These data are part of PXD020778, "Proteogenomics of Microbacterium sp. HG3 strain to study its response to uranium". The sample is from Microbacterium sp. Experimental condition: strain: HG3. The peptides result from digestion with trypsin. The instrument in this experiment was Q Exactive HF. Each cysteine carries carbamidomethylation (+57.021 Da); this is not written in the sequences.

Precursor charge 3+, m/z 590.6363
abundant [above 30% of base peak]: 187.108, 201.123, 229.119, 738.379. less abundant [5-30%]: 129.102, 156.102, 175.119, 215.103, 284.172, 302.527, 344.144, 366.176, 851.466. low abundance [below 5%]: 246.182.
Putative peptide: DLDLFSEVLPEDLHK
Conf.: 90%
Modified residues: none
Chemical formula: C80H124N18O27
Mass error: -0.7 ppm
Intensity explained: 77%
Backbone bonds with an ion: 5 of 14
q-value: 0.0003
From protein: ATP-dependent Clp protease ATP-binding subunit ClpX (clpX, A0ACD4B9Y7)
Observed mass: 1768.887 Da
Fragment assignments:
129.102 → y1-H2O
201.123 → a2
229.119 → b2
284.172 → y2
344.144 → b3
366.176 → int(DLH)
738.379 → y6
851.466 → y7